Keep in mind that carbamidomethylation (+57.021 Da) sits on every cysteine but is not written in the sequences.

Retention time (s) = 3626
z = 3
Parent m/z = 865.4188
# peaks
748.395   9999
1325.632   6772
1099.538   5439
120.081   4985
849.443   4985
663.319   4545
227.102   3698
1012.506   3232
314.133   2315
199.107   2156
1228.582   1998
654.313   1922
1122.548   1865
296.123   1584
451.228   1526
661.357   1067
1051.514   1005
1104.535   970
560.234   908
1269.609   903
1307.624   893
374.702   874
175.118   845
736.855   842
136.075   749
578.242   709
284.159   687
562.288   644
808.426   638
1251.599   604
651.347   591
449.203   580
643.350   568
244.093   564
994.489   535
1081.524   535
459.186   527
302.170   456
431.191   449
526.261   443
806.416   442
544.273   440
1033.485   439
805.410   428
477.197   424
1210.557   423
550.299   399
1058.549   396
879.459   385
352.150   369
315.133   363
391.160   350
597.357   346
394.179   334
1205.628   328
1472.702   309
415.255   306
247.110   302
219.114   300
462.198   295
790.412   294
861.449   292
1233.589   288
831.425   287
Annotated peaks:
| m/z | ion |
|---|---|
| 120.081 | imm(F) |
| 136.075 | imm(Y) |
| 175.118 | y1 |
| 199.107 | internal TP |
| 219.114 | internal FA |
| 227.102 | internal PE |
| 244.093 | internal ADG |
| 247.110 | internal M[Oxidation]V |
| 284.159 | b3-H2O |
| 296.123 | internal PES-H2O |
| 302.170 | b3 |
| 314.133 | internal PES |
| 352.150 | internal SYT |
| 374.702 | y6++ |
| 391.160 | internal FADG |
| 394.179 | internal M[Oxidation]VF |
| 415.255 | b4 |
| 449.203 | internal SYTP |
| 451.228 | y3 |
| 477.197 | internal PESY |
| 544.273 | b5-H2O |
| 550.299 | y4 |
| 562.288 | b5 |
| 578.242 | internal PESYT |
| 597.357 | b6-CH4SO |
| 643.350 | b6-H2O |
| 651.347 | y5 |
| 654.313 | y11-H2O++ |
| 661.357 | b6 |
| 663.319 | y11++ |
| 736.855 | y12++ |
| 748.395 | y6 |
| 790.412 | b7-H2O |
| 808.426 | b7 |
| 831.425 | y7-H2O |
| 849.443 | y7 |
| 861.449 | b8-H2O |
| 879.459 | b8 |
| 994.489 | b9 |
| 1012.506 | y8 |
| 1051.514 | b10 |
| 1058.549 | b11-CH4SO |
| 1081.524 | y9-H2O |
| 1099.538 | y9 |
| 1104.535 | b11-H2O |
| 1122.548 | b11 |
| 1228.582 | y10 |
| 1251.599 | b12-H2O |
| 1269.609 | b12 |
| 1307.624 | y11-H2O |
| 1325.632 | y11 |
| 1472.702 | y12 |
Best hit: TSLLM[Oxidation]VFADGAFPESYTPTVFER (99%)
Elemental formula: C119H176N26O37S
Calculated monoisotopic mass: 2593.2410 Da
Precursor error: -2.5 ppm
Share of listed intensity explained: 94%
Measured neutral mass: 2593.235 Da
Residues whose order the peaks leave open: T1-L3, F21-E22

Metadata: The sample was sourced from Homo sapiens. The protein sample was treated with trypsin for digestion. Fragmentation technique: HCD.